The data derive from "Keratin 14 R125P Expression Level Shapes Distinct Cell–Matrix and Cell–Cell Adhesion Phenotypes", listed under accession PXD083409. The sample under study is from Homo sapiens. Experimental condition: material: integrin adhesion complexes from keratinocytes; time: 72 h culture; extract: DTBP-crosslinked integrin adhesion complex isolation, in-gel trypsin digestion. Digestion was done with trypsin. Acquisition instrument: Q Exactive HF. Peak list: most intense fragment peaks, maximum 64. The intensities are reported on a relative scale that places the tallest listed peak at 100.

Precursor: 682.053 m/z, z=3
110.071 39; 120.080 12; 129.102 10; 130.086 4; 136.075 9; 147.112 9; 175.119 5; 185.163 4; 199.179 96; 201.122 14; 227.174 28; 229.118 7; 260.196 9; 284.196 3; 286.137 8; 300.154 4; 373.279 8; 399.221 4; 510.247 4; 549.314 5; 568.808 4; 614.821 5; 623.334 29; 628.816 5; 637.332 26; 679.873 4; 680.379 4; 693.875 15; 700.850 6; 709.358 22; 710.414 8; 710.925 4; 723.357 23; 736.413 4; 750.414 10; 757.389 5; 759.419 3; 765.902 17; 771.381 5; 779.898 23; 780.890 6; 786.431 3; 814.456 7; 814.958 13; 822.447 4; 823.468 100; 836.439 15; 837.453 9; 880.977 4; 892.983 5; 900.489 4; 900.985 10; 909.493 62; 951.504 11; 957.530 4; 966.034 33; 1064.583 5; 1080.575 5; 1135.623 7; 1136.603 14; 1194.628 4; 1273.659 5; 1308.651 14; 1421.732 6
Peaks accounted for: 110.071: imm H; 129.102: y1-H2O; 130.086: y1-NH3; 147.112: y1; 199.179: a2; 201.122: internal-DL-CO; 227.174: b2; 229.118: internal-DL; 260.196: y2; 284.196: b3; 286.137: internal-LGD; 373.279: y3; 399.221: b4; 814.456: y14-H2O++; 814.958: y14-NH3++; 823.468: y14++; 836.439: b15++; 880.977: y15++; 892.983: b16++; 900.489: y16-H2O++; 900.985: y16-NH3++; 909.493: y16++; 966.034: y17++
Likeliest peptide: ILGDPEALRDLLNNHILK
Confidence: 90%
Not ruled out: none
Modified residues: none
Elemental formula: C91H154N26O27
Explained intensity: 58%
Bond coverage: 7 of 17
Organism: Homo sapiens
Observed mass: 2043.137 Da
Order not fixed by the main ion series: P5-H15